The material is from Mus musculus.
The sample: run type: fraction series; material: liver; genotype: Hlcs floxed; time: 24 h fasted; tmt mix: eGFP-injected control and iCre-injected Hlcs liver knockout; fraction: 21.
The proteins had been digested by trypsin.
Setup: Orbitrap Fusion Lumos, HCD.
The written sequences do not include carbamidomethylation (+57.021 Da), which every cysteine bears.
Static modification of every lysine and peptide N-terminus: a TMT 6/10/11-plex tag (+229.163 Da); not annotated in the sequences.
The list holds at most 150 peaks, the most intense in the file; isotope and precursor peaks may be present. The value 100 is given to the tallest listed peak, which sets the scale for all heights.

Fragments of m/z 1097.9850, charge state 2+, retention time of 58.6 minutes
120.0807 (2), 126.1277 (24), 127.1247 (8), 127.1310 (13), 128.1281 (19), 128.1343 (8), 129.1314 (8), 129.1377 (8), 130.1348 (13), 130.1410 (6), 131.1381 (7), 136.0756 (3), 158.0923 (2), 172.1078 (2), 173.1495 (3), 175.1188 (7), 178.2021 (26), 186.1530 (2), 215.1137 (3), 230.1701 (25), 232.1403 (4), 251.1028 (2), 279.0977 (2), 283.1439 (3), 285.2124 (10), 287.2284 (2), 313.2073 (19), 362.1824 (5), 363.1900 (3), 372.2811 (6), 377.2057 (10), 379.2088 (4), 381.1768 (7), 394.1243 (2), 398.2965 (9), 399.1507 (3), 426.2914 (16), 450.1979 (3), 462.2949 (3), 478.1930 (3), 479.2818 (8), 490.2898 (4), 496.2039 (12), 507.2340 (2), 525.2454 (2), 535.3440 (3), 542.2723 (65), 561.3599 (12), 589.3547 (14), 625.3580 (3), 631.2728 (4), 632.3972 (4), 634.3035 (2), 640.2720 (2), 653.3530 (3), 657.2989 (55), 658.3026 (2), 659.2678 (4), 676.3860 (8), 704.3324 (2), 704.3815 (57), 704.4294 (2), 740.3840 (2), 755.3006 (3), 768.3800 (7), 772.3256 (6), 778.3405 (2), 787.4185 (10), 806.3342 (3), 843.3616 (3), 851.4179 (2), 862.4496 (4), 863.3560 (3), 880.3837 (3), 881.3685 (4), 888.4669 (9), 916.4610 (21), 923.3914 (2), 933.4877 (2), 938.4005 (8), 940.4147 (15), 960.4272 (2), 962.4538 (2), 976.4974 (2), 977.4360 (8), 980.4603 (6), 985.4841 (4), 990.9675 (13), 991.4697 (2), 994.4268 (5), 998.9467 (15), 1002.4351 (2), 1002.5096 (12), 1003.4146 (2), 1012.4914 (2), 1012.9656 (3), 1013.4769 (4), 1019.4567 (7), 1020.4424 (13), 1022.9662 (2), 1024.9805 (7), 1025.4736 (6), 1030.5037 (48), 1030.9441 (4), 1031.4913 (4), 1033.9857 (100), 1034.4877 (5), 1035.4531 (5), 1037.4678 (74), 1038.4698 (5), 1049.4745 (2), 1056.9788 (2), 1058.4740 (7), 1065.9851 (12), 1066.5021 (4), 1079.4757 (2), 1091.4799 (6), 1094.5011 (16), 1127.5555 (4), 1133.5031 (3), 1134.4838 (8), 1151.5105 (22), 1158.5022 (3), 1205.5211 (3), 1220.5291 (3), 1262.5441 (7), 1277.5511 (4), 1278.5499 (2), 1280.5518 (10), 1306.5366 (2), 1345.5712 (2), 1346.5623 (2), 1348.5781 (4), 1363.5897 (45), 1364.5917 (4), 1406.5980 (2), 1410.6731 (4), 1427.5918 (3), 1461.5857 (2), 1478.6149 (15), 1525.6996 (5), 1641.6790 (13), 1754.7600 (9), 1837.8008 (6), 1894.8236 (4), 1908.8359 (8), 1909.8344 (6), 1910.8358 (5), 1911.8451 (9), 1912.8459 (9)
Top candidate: M(+15.99)LYDM(+15.99)ENPPADDYFGR
Assignment confidence: 0.99
Modified residues: oxidation on M1 and oxidation on M5; Formula: C93[13C]4H140N21[15N]O32S2; Calculated monoisotopic mass: 2193.9550 Da; Cleavages seen: 15 of 15; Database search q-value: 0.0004; Taxon: Mus musculus; Neutral mass: 2193.955 Da; Order not shown by the fragments: none
What each peak is:
  120.0807 imm(F)
  126.1277 reporter ion
  127.1247 reporter ion
  127.1310 reporter ion
  128.1281 reporter ion
  128.1343 reporter ion
  129.1314 reporter ion
  129.1377 reporter ion
  130.1348 reporter ion
  130.1410 reporter ion
  131.1381 reporter ion
  136.0756 imm(Y)
  158.0923 y1-NH3
  175.1188 y1
  215.1137 y2-NH3
  230.1701 intact tag
  232.1403 y2
  362.1824 y3-NH3
  377.2057 b1
  379.2088 y3
  381.1768 internal-PPAD
  394.1243 internal-DDY
  399.1507 internal-PADD
  426.2914 b2-CH4SO
  462.2949 a2
  490.2898 b2
  496.2039 internal-PPADD
  525.2454 y4-NH3
  542.2723 y4
  589.3547 b3-CH4SO
  625.3580 a3
  640.2720 y5-NH3
  653.3530 b3
  657.2989 y5
  658.3026 y5 isotope
  659.2678 internal-PPADDY
  704.3815 b4-CH4SO
  740.3840 a4
  755.3006 y6-NH3
  768.3800 b4
  772.3256 y6
  843.3616 y7
  851.4179 b5-CH4SO
  923.3914 y8-NH3
  940.4147 y8
  980.4603 b6-CH4SO
  1019.4567 y9-H2O
  1020.4424 y9-NH3
  1037.4678 y9
  1038.4698 y9 isotope
  1065.9851 precursor-CH4SO++
  1094.5011 b7-CH4SO
  1133.5031 y10-H2O
  1134.4838 y10-NH3
  1151.5105 y10
  1158.5022 b7
  1262.5441 y11-H2O
  1280.5518 y11
  1363.5897 y12-CH4SO
  1364.5917 y12-CH4SO isotope
  1427.5918 y12
  1478.6149 y13-CH4SO
  1641.6790 y14-CH4SO
  1754.7600 y15-CH4SO